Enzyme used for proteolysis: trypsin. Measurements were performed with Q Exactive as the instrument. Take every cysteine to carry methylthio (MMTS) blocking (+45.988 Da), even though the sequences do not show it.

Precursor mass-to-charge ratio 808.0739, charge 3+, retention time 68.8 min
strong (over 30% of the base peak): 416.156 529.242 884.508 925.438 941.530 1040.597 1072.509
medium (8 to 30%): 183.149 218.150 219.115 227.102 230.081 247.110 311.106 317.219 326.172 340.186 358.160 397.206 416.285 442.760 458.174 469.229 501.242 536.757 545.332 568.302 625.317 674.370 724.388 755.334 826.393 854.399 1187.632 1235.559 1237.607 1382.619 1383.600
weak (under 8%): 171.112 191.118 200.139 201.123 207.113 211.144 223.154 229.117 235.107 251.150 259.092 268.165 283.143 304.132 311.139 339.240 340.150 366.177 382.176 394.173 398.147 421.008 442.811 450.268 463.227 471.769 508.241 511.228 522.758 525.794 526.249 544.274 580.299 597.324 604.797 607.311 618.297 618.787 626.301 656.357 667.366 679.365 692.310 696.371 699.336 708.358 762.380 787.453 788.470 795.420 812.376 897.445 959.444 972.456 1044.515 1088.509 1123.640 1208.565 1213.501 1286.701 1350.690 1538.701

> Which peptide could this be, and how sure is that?
YDHLPEVAFYM(ox)VGPIEEVVAK (firm)

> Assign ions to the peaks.
int(VA) 171.11 | int(LP-CO) 183.15 | y(2)-H2O 200.14 | y(2)-NH3 201.12 | int(LP) 211.14 | y(2) 218.15 | int(M(ox)V-CO) 219.12 | int(HL-CO) 223.15 | int(PE) 227.10 | int(EV) 229.12 | int(M(ox)V) 247.11 | int(HL) 251.15 | int(EE) 259.09 | int(GPI) 268.17 | int(FY-CO) 283.14 | int(M(ox)VG) 304.13 | int(YM(ox)) 311.11 | int(FY) 311.14 | y(3) 317.22 | int(PEV) 326.17 | int(EEV-H2O) 340.15 | int(LPE) 340.19 | int(EEV) 358.16 | int(DHL) 366.18 | int(AFY) 382.18 | int(PEVA) 397.21 | b(3)-H2O 398.15 | b(3) 416.16 | y(4) 416.29 | y(8) 2+ 442.76 | int(FYM(ox)) 458.17 | b(8) 2+ 463.23 | int(PIEE) 469.23 | a(4) 501.24 | b(4)-H2O 511.23 | b(4) 529.24 | b(9) 2+ 536.76 | int(PEVAF) 544.27 | y(5) 545.33 | b(10) 2+ 618.30 | b(5) 626.30 | y(6)-H2O 656.36 | int(PIEEVV) 667.37 | y(6) 674.37 | b(6) 755.33 | y(7) 787.45 | b(7) 854.40 | y(8) 884.51 | a(8) 897.45 | b(8) 925.44 | y(9) 941.53 | y(10) 1040.60 | a(9) 1044.52 | b(9) 1072.51 | y(11)-CH4SO 1123.64 | y(11) 1187.63 | b(10) 1235.56 | y(12)-CH4SO 1286.70 | y(12) 1350.69 | b(11) 1382.62 | b(13) 1538.70

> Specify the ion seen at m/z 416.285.
It is y(4) at m/z 416.285: the last 4 residues (VVAK), charge 1+.

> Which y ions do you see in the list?
y2, y3, y4, y5, y6, y7, y8, y9, y10, y11 and y12.

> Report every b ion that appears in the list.
b3, b4, b5, b6, b7, b8, b9, b10, b11 and b13.